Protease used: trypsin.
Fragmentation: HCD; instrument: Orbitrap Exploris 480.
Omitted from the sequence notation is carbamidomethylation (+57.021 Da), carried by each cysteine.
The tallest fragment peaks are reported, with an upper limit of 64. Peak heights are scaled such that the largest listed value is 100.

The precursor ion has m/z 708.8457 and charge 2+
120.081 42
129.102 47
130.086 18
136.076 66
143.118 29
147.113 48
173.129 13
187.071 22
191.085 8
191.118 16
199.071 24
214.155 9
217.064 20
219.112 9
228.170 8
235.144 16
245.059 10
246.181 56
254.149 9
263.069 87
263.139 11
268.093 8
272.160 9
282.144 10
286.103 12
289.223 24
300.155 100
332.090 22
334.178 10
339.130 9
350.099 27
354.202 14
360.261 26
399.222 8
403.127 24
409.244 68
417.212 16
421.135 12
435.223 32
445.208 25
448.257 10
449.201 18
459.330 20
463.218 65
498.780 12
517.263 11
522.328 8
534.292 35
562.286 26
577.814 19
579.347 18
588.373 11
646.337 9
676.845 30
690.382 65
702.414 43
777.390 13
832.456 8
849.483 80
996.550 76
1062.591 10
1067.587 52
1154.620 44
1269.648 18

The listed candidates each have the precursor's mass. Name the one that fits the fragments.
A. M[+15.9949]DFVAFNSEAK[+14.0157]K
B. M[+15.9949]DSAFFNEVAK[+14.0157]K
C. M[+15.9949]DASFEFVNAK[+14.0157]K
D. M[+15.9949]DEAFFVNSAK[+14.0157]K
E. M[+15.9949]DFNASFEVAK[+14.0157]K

B
In terms of matched b and y ions, the counts are 8 for A, 17 for B, 11 for C, 7 for D and 9 for E.

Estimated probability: 90%
Fragment annotation:
- 120.081: immonium F
- 129.102: y1-H2O
- 130.086: y1-NH3
- 147.113: y1
- 191.118: int. AF-CO
- 199.071: b2-CH4SO
- 214.155: int. AK[+14.0157]
- 219.112: int. AF
- 245.059: b2-H2O
- 263.069: b2
- 282.144: int. EVA-H2O
- 286.103: b3-CH4SO
- 289.223: y2
- 300.155: int. EVA
- 332.090: b3-H2O
- 350.099: b3
- 360.261: y3
- 403.127: b4-H2O
- 421.135: b4
- 459.330: y4
- 498.780: y8^2
- 534.292: y9^2
- 577.814: y10^2
- 588.373: y5
- 676.845: prec-CH4SO^2
- 702.414: y6
- 832.456: y7-NH3
- 849.483: y7
- 996.550: y8
- 1067.587: y9
- 1154.620: y10
- 1269.648: y11